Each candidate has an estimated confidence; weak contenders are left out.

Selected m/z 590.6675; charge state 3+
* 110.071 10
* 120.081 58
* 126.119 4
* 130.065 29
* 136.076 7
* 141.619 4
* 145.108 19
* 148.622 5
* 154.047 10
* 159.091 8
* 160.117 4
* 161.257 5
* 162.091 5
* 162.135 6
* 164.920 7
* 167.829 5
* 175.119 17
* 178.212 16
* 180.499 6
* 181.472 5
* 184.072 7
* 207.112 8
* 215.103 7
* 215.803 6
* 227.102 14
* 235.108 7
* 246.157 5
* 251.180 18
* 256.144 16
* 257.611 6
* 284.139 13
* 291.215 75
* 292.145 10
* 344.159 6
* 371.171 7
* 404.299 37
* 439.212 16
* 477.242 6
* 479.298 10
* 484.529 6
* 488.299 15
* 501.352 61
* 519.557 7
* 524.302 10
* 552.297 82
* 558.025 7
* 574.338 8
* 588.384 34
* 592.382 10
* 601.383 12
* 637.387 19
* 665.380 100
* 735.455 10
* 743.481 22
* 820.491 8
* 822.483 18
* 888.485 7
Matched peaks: 120.081: immonium F | 145.108: intact tag | 159.091: immonium W | 207.112: SF-CO internal | 235.108: SF internal | 251.180: y3^2 | 256.144: PW-CO internal | 284.139: PW internal | 291.215: y1 | 292.145: b1 | 371.171: PWS internal | 404.299: y2 | 439.212: b2 | 488.299: b3-CH4SO | 501.352: y3 | 524.302: a3 | 552.297: b3 | 588.384: y4 | 601.383: b4-CH4SO | 637.387: a4 | 665.380: b4 | 735.455: y5 | 822.483: y6
Shortlist:
1. [iTRAQ4plex]-M[Oxidation]FLIPWSFSPLK[iTRAQ4plex], 0.99
PTMs: an iTRAQ 4-plex tag on the N-terminus, oxidation on M1 and an iTRAQ 4-plex tag on K12
Precursor error: -1.3 ppm
Share of listed intensity explained: 70%
Precursor neutral mass: 1768.981 Da
Peptide ends: one end was not made by the enzyme
Residues whose order the peaks leave open: P5-W6

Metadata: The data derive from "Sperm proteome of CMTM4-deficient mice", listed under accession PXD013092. Taxon: Mus musculus. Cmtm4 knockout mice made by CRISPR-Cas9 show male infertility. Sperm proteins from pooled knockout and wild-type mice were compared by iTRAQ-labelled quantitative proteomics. The sample: material: sperm; itraq mix: Cmtm4 knockout and wild type. The proteins were cleaved with trypsin. The peptides were measured on Q Exactive.